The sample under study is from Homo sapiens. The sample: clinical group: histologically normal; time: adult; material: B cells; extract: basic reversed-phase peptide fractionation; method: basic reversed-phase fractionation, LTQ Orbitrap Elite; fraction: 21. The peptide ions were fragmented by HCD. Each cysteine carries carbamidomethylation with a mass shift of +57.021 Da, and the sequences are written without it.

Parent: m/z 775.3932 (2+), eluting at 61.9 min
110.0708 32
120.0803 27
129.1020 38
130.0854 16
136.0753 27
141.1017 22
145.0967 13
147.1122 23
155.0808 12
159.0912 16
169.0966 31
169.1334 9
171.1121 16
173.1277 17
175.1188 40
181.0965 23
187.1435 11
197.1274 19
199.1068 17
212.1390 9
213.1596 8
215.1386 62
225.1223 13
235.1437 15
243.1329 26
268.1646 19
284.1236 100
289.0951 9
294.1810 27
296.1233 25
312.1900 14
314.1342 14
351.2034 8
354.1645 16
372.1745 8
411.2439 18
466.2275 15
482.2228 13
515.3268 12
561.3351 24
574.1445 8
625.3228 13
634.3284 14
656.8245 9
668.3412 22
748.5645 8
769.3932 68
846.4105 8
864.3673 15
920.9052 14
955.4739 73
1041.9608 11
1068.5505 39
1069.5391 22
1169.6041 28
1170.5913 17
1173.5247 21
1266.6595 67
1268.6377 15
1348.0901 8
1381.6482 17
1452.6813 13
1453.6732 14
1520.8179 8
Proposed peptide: PADPTLWTQEHVR [0.99]
Theoretical neutral mass: 1548.7685 Da
Error: +2.2 ppm
Explained intensity: 58%
Bond coverage: 9 of 12
Taxon: Homo sapiens
Precursor neutral mass: 1548.772 Da
Peak labels: b3 = 284.1236; y7 = 955.4739; y6 = 769.3932; y10 = 1266.6595; TL internal = 215.1386; y1 = 175.1188; y8 = 1068.5505; Imm-H = 110.0708; b2 = 169.0966; y9 = 1169.6041; PTL-H2O internal = 294.1810; DPT-H2O internal = 296.1233; PT-H2O internal = 181.0965; a2 = 141.1017; y5 = 668.3412; TL-H2O internal = 197.1274; y3 = 411.2439; PT internal = 199.1068; PT-CO internal = 171.1121; Imm-W = 159.0912; DPT internal = 314.1342; PTL internal = 312.1900; y10-NH3²⁺ = 625.3228; b5 = 482.2228; TL-CO internal = 187.1435